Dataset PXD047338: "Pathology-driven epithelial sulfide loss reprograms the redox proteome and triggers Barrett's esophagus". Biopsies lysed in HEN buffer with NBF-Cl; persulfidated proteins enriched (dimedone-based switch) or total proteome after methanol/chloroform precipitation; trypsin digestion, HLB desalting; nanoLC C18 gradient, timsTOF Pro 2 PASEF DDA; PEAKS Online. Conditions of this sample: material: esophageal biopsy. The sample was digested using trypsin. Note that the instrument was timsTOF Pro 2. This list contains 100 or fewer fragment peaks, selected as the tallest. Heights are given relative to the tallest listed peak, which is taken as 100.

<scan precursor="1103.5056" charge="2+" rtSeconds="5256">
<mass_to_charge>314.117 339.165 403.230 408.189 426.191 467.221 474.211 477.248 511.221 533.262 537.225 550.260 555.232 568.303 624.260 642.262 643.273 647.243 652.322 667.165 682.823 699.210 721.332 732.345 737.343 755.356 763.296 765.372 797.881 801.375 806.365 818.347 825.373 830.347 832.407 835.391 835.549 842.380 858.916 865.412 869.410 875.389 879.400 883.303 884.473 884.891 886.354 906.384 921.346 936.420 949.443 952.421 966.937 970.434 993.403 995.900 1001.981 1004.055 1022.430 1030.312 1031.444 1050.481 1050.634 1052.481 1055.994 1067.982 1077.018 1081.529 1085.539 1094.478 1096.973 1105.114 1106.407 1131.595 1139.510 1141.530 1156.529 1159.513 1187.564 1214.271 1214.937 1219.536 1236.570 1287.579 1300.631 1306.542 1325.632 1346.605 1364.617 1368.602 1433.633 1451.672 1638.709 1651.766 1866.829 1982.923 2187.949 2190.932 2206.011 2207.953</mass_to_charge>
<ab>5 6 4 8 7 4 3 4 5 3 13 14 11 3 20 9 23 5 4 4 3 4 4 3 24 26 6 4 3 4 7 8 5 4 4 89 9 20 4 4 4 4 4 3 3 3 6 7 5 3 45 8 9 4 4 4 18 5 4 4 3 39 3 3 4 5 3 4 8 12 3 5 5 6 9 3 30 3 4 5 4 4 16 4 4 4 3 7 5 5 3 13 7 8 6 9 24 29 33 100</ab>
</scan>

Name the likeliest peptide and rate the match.
(-17.03)-QLNSESLSQWTNPSTM(+15.99)ANAK 99%

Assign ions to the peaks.
339.17 = b3 | 403.23 = y4 | 408.19 = b4-H2O | 426.19 = b4 | 537.23 = b5-H2O | 550.26 = y5 | 555.23 = b5 | 624.26 = b6-H2O | 642.26 = b6 | 682.82 = y12++ | 721.33 = y7-NH3 | 737.34 = b7-H2O | 755.36 = b7 | 825.37 = b8-NH3 | 835.39 = y8 | 842.38 = b8 | 949.44 = y9 | 952.42 = b9-H2O | 970.43 = b9 | 1050.48 = y10 | 1094.48 = precursor-H2O++ | 1139.51 = b10-NH3 | 1156.53 = b10 | 1219.54 = y11-NH3 | 1236.57 = y11 | 1346.61 = y12-H2O | 1364.62 = y12 | 1433.63 = y13-H2O | 1451.67 = y13 | 1638.71 = b15-H2O | 1651.77 = y15

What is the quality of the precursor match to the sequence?
The deviation from the calculated m/z of 1103.5077 is -1.9 ppm.

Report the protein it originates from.
Serpin B5 (SERPINB5, P36952), residues 249 to 268.

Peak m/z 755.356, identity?
m/z 755.356 = b7; the first 7 residues (QLNSESL), charge 1+.